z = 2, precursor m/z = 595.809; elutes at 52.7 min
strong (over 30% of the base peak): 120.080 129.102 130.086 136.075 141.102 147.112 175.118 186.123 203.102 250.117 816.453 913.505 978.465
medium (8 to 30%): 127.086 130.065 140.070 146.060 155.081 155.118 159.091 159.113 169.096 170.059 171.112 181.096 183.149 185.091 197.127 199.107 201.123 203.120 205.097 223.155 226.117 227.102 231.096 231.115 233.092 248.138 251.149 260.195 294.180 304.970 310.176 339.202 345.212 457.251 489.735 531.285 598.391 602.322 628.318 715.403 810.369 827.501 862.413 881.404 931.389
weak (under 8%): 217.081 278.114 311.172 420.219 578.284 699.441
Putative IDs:
  NYPTLANIER: 99%
Mods: none; Chemical formula: C52H83N15O17; Calculated monoisotopic mass: 1189.6091 Da; Intensity explained: 31%; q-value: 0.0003
Peak assignments:
136.08  imm. Y
175.12  y1+
250.12  a2+
278.11  b2+
457.25  y8++
531.29  y4+
602.32  y5+
715.40  y6+
816.45  y7+
913.51  y8+

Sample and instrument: Sample origin: Mus musculus. Protease: trypsin. Instrument: Q Exactive HF, HCD.